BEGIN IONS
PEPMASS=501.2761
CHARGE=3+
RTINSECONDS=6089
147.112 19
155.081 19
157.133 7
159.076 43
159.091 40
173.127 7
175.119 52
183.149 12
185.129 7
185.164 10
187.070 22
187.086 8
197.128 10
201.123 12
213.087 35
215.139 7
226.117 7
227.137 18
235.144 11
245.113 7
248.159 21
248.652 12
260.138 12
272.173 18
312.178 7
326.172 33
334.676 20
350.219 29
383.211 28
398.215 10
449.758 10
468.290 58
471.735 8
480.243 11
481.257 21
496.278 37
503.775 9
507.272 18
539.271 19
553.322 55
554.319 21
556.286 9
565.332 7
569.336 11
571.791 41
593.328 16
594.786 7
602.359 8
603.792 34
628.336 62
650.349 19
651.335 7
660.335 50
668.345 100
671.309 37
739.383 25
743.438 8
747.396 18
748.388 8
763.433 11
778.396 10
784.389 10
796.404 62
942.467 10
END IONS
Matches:
1. LPDLGPIGAN(deam)GLAHR - confident, 99%
Mods: deamidation on N10
Chemical formula: C66H108N20O20
Explained intensity: 36%
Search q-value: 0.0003
Protein match: Homogentisate 1,2-dioxygenase (B9G79_03425, A0A1Z3N5K5)
Organism: Bdellovibrio bacteriovorus
Observed mass: 1500.806 Da
Residues the ladder does not order: L1-D3, L4-G5
Peaks accounted for:
175.119 y1+
183.149 a2+
248.652 y4++
312.178 y2+
326.172 b3+
334.676 y6++
383.211 y3+
480.243 int PDLGP
496.278 b5+
503.775 y10++
553.322 y5+
565.332 a6+
593.328 b6+
668.345 y6+
739.383 y7+
763.433 b8+
796.404 y8+

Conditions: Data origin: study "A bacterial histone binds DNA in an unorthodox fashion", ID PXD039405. Sample details: organism: Bdellovibrio bacteriovorus; material: cells; extract: whole cell extract; method: Q Exactive, HCD, 120 min gradient. Proteolytic enzyme: trypsin. Peptides were fragmented with HCD.